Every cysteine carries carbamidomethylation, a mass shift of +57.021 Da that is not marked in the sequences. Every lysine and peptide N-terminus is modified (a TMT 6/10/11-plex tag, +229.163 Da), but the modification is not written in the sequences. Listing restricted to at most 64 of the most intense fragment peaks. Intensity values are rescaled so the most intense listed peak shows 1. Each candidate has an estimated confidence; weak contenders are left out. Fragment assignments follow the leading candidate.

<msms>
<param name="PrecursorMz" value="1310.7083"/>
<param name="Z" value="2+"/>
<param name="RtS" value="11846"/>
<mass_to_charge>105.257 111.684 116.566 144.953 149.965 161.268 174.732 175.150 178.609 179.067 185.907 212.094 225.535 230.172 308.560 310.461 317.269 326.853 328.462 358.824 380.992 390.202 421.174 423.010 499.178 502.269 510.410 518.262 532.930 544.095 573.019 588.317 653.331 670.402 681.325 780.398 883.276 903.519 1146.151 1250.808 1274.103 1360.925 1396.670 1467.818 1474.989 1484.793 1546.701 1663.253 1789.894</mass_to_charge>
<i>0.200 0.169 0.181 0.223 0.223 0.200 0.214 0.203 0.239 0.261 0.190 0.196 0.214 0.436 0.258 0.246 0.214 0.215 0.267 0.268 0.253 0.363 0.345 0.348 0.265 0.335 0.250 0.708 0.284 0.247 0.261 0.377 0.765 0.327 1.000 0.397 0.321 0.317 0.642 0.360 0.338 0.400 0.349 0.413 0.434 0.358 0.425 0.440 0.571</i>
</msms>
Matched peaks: 681.325 [b_3]; 653.331 [a_3]; 518.262 [b_2]; 230.172 [tag ion]; 780.398 [b_4]; 390.202 [b_1]
Sequences that fit:
#1 CQYVPVIPGAYLLNITWNNR [weak]
Observed mass: 2619.402 Da

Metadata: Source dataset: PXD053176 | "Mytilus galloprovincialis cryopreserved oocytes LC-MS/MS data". Material from Mytilus galloprovincialis was analysed. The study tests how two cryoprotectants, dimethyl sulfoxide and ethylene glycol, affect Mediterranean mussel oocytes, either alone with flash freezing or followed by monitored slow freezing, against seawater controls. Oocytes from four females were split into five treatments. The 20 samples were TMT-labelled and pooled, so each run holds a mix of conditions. Sample conditions: material: oocytes; multiplexed conditions: seawater control, DMSO 1.5 M, ethylene glycol 1.5 M, each cryoprotectant with flash freezing or monitored slow freezing; fraction: 8. Proteins were proteolysed with trypsin. Acquisition instrument: LTQ Orbitrap Elite.